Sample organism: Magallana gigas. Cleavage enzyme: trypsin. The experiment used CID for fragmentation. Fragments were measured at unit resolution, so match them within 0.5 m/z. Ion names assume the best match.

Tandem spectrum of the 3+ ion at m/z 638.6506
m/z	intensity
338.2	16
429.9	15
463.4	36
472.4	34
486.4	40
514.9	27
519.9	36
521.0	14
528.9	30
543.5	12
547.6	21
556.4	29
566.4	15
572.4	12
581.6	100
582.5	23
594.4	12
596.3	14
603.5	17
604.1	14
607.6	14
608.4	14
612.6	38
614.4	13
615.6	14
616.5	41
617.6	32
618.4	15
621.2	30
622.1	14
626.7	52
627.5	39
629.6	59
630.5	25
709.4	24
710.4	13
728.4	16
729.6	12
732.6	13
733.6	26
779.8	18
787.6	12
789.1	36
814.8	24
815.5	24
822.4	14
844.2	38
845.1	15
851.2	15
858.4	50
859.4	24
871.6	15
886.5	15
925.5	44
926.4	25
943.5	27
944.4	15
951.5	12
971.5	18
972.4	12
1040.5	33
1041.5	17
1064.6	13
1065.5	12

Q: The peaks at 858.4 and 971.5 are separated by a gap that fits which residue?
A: Delta = 113.1; match: leucine or isoleucine (L/I) (residue mass 113.1).

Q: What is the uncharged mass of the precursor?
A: That works out to 1912.930 Da: (m/z − 1.00728) × 3.

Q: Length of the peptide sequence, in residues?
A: 16 residues in total.

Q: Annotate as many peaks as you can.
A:
338.2,y2 +YR
614.4,y4 +YL
728.4,y5 +N
886.5,y7 +GT
943.5,y8 +G
472.4,y8++
528.9,y9++ +L
858.4,b7
429.9,b7++
971.5,b8 +L
486.4,b8++
514.9,b9++ +G
543.5,b10++ +G
732.6,b13++ +TNY
789.1,b14++ +L
596.3,y4-H2O
859.4,b7 M+1
944.4,y8 M+1
972.4,b8 M+1

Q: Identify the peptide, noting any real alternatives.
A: YDHDTIILGGTNYLYR, 0.99

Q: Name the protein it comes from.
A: Plexin-A2 (A0A8W8LSA4), residues 46 to 61 (shared; other genes: 1).

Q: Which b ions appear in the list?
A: b7, b8, b9, b10, b13 and b14.

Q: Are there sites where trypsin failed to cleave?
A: None were missed.

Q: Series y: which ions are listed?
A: y2, y4, y5, y7, y8 and y9.